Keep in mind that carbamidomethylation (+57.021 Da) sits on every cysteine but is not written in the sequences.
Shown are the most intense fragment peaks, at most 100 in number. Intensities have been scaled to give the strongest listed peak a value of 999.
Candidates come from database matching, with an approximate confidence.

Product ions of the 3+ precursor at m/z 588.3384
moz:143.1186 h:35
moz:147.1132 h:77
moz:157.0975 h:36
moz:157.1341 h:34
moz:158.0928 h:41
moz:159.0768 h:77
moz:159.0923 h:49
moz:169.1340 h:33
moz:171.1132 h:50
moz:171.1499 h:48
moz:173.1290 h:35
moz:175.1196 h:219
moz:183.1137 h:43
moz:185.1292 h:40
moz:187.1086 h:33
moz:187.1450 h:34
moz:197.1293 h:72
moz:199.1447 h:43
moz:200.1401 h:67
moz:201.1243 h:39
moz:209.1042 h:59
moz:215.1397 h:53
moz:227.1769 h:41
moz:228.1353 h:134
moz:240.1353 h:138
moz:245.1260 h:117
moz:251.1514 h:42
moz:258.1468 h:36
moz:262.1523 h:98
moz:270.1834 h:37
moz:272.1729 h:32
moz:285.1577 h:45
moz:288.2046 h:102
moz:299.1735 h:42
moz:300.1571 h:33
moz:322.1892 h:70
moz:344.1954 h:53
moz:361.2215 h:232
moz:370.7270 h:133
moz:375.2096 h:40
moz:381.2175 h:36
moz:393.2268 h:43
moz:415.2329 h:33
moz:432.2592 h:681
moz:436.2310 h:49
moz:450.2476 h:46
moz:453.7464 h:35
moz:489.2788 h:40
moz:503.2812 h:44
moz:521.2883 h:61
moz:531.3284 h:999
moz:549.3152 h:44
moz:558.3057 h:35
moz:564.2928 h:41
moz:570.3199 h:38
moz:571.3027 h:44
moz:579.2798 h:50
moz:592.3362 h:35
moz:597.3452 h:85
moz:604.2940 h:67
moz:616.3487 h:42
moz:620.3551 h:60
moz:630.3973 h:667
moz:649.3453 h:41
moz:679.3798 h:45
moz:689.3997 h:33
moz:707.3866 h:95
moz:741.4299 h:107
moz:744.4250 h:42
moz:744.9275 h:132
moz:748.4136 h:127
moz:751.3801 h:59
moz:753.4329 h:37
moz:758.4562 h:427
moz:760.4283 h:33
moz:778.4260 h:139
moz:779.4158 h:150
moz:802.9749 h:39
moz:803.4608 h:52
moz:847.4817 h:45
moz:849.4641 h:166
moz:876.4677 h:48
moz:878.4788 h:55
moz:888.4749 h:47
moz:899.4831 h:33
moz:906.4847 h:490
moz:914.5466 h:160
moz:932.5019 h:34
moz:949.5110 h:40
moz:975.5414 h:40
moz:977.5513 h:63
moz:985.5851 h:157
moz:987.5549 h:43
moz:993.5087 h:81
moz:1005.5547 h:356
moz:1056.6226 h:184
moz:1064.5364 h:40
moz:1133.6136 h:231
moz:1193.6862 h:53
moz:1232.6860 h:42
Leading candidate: GTVQALHAAGVQVVAVSR [99%]
Modifications: none
Formula: C76H131N25O23
Monoisotopic mass: 1761.9850 Da
Intensity explained: 78%
Bond coverage: 15 of 17
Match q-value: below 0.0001
Protein's organism: Zalophus californianus
Precursor neutral mass: 1761.993 Da
Stretches of unproven order: G1-T2, A5-L6
Peak labels:
- VA-CO internal, 143.1186
- GV internal, 157.0975
- AL-CO internal, 157.1341
- y1-NH3, 158.0928
- b2, 159.0768
- VA internal, 171.1132
- VV-CO internal, 171.1499
- TV-CO internal, 173.1290
- y1, 175.1196
- TV-H2O internal, 183.1137
- AL internal, 185.1292
- VS internal, 187.1086
- VV internal, 199.1447
- VQ-CO internal, 200.1401
- TV internal, 201.1243
- HA internal, 209.1042
- VQ internal, 228.1353
- b3-H2O, 240.1353
- y2-NH3, 245.1260
- LH internal, 251.1514
- b3, 258.1468
- y2, 262.1523
- VVA internal, 270.1834
- GVQ internal, 285.1577
- VQA internal, 299.1735
- ALH internal, 322.1892
- y3-NH3, 344.1954
- y3, 361.2215
- y7-H2O++, 370.7270
- ALHA internal, 393.2268
- y4-NH3, 415.2329
- y4, 432.2592
- QALH internal, 450.2476
- b10++, 453.7464
- b11++, 503.2812
- y5, 531.3284
- b12-H2O++, 558.3057
- y12++, 597.3452
- y6, 630.3973
- y14++, 689.3997
- b7, 707.3866
- y7-NH3, 741.4299
- y15-H2O++, 744.4250
- y15-NH3++, 744.9275
- y15++, 753.4329
- y7, 758.4562
- b8, 778.4260
- y16++, 802.9749
- b9, 849.4641
- b10-H2O, 888.4749
- b10, 906.4847
- y9, 914.5466
- y10, 985.5851
- b11, 1005.5547
- y11, 1056.6226
- b12, 1133.6136
- y12, 1193.6862
- b13, 1232.6860

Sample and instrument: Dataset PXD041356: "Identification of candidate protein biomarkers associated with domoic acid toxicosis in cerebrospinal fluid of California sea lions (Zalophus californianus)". The biological material was derived from Zalophus californianus. Digested with trypsin. Source instrument: Orbitrap Fusion Lumos.